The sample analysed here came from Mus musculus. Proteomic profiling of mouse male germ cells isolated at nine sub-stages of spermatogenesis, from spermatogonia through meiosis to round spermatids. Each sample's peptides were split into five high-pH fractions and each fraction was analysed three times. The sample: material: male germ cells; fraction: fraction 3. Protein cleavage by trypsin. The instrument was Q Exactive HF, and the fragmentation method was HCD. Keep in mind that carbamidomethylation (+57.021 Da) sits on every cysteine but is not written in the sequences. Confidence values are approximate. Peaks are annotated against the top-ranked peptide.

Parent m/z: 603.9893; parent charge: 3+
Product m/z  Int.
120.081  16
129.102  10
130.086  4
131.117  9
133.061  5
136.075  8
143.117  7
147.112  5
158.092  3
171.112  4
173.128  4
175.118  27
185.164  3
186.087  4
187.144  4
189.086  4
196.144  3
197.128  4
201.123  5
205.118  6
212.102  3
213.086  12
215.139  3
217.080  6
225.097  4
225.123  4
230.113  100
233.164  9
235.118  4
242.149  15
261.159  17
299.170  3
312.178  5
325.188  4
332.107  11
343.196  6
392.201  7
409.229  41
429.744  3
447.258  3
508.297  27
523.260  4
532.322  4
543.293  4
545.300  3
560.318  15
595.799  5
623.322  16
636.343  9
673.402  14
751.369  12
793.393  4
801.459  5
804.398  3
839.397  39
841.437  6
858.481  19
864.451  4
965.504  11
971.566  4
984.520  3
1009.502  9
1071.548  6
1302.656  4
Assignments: 120.08 (F immonium), 143.12 (int. GI-CO), 158.09 (y1-NH3), 171.11 (int. GI), 173.13 (int. IS-CO), 175.12 (y1), 186.09 (int. QG), 189.09 (int. SE-CO), 197.13 (int. VP), 201.12 (int. IS), 205.12 (y3 2+), 217.08 (int. SE), 235.12 (int. PH), 242.15 (int. LQ), 299.17 (int. LQG), 312.18 (y2), 332.11 (int. SED), 392.20 (y3-NH3), 409.23 (y3), 429.74 (b8 2+), 508.30 (y4), 532.32 (a5), 543.29 (b5-NH3), 560.32 (b5), 623.32 (y5), 673.40 (b6), 801.46 (b7), 839.40 (y7), 841.44 (y15 2+), 858.48 (b8), 971.57 (b9), 1009.50 (y9), 1302.66 (b12)
First choice: KGFQVLQGISEDVPHR - 0.99
Elemental formula: C80H128N24O24
Error: -4.0 ppm
Cleavages seen: 11 of 15
From protein: Integrator complex subunit 6 (Ints6, Q6PCM2)
Position in protein: 499-514